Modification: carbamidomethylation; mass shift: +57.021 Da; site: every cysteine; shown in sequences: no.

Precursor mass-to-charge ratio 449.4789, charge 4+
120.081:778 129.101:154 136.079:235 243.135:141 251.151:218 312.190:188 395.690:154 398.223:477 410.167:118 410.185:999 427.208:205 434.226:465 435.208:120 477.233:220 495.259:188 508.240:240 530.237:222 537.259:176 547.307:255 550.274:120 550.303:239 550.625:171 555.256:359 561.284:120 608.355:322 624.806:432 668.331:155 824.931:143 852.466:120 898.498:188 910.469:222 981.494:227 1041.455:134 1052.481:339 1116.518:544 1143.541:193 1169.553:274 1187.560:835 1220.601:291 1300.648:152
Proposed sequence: no confident match

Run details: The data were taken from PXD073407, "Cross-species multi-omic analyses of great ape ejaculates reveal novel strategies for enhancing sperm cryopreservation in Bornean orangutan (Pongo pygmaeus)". Organisms in this study: Pan troglodytes and Pongo pygmaeus. The sample: material: sperm cells. Cleavage enzyme: trypsin. Note that the instrument was Orbitrap Fusion.